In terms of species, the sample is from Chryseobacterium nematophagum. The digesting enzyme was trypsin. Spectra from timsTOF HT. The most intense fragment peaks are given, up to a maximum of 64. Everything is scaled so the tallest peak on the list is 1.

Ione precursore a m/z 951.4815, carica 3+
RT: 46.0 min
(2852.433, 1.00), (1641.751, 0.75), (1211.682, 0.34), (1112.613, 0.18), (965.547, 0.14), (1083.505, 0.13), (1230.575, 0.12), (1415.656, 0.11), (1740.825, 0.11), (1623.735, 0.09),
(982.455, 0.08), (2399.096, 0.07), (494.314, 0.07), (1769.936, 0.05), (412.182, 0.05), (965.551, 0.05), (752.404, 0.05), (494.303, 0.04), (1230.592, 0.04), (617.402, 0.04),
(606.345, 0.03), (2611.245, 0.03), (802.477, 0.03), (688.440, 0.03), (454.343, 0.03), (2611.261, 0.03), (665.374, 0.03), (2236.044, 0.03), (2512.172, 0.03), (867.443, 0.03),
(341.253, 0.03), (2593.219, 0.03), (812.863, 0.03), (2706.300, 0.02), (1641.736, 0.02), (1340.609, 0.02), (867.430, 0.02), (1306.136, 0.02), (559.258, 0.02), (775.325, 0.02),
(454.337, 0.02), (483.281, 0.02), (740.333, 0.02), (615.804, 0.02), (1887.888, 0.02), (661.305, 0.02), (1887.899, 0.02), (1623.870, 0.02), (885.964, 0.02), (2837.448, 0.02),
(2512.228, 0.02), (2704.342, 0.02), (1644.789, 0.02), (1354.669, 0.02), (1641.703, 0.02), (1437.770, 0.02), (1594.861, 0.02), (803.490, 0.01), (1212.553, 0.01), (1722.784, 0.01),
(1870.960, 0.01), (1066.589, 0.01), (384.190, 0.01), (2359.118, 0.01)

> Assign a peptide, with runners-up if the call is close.
KLVIYANYFVPQ[+0.9840]GQFTDDSGNPHIK, probability 0.98

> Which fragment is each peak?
{"y4": 494.314, "y6": 665.374, "y7": 752.404, "y8": 867.430, "y9": 982.455, "y10": 1083.505, "y11": 1230.575, "y13": 1415.656, "y15": 1641.751, "y16": 1740.825, "y17": 1887.888, "y20": 2236.044, "y21": 2399.096, "y22": 2512.172, "y23": 2611.245, "y23²⁺": 1306.136, "b3": 341.253, "b4": 454.337, "b5": 617.402, "b6": 688.440, "b7": 802.477, "b8": 965.547, "b8²⁺": 483.281, "b9": 1112.613, "b10": 1211.682, "b10²⁺": 606.345, "b12": 1437.770, "b15": 1769.936, "b16": 1870.960, "b21": 2359.118, "b23": 2593.219, "b24": 2706.300, "y11-H2O": 1212.553, "y12-H2O": 1340.609, "y15-H2O": 1623.735, "y15-NH3²⁺": 812.863, "y16-H2O": 1722.784, "parent": 2852.433, "internal PQ[+0.9840]GQ": 412.182}

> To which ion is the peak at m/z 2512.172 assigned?
m/z 2512.172: y22, the last 22 residues (IYANYFVPQGQFTDDSGNPHIK), charge 1+.

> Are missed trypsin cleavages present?
1 skipped, after K1.